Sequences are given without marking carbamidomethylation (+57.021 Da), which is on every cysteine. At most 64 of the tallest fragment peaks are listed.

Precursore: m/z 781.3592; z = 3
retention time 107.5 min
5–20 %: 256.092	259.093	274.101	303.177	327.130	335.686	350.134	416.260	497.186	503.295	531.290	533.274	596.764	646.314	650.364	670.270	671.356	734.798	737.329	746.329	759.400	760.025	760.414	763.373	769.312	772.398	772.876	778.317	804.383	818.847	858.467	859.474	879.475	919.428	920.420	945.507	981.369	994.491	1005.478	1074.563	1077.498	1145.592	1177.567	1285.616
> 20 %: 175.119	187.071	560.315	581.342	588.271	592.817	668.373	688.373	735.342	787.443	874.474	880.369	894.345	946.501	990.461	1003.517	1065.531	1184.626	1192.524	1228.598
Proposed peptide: ADSASRFPSASDM(+15.99)ESVQGSIQR (prob. 0.99)
Modifications: oxidation on M13 | Error: -2.0 ppm | Matched intensity: 51% | Cleavage: one end was not made by the enzyme | Order taken from the database: A1-D2, A4-R6, P8-S9
Peaks accounted for:
| m/z | ion |
|---|---|
| 175.12 | y1 |
| 187.07 | b2 |
| 256.09 | b3-H2O |
| 274.10 | b3 |
| 303.18 | y2 |
| 327.13 | b4-H2O |
| 335.69 | y6-H2O²⁺ |
| 416.26 | y3 |
| 503.30 | y4 |
| 560.32 | y5 |
| 588.27 | b6 |
| 596.76 | b12²⁺ |
| 688.37 | y6 |
| 734.80 | b14²⁺ |
| 735.34 | b7 |
| 760.03 | precursor-CH4SO³⁺ |
| 769.31 | b15-H2O²⁺ |
| 778.32 | b15²⁺ |
| 787.44 | y7 |
| 818.85 | b16-H2O²⁺ |
| 874.47 | y8 |
| 919.43 | b9 |
| 990.46 | b10 |
| 1003.52 | y9 |
| 1077.50 | b11 |
| 1192.52 | b12 |

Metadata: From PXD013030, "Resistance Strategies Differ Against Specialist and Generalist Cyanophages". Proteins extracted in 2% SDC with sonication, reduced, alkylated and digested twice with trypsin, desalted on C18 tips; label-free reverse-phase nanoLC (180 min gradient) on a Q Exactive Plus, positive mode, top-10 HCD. Recorded for this sample: organism: Synechococcus; treatment: cyanophage infection. The proteins had been digested by trypsin. Fragmentation used: HCD.